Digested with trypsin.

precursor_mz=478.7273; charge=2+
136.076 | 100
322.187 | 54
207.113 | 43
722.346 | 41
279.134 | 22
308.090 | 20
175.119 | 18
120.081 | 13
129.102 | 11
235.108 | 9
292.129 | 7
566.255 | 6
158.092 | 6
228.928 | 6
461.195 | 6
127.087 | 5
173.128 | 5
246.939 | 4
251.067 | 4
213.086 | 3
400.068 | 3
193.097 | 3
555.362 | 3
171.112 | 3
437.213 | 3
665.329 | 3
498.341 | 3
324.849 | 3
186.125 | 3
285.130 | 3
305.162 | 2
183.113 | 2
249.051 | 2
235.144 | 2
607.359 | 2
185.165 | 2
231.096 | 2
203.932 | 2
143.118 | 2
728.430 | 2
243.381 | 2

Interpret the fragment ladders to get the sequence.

The neutral mass is 955.440 Da for the 2+ precursor at m/z 478.7273.

y ladder, read from the C-terminal end, beginning with water plus a proton (19.018):
y1 175.119: +156.101 = R
y2 322.187: +147.068 = F
y3 437.213: +115.026 = D
y4 566.255: +129.042 = E
y5 665.329: +99.074 = V
y6 722.346: +57.017 = G
Subtract the last y ion from the whole peptide (MH+): 234.10 = a gap (could be A + Y, or F + S, or H + P, in either order)

b ladder as read from the N-terminus, with a proton (1.007) as the base:
b2 235.108: +234.101 = a gap (could be A + Y, or F + S, or H + P, in either order)
b3 292.129: +57.021 = G

Reading, N- to C-terminus: <234.101>GVEDFR (unresolved stretches are given as masses).

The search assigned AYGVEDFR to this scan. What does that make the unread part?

- AY: calculated 234.100, observed 234.101
Whole peptide: calculated 955.440 Da, measured 955.440.

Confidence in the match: firm, 99%
Identified fragments:
  136.076 Y immonium
  322.187 y2
  207.113 a2
  722.346 y6
  175.119 y1
  120.081 F immonium
  235.108 b2
  292.129 b3
  566.255 y4
  158.092 y1-17
  437.213 y3
  665.329 y5
  305.162 y2-17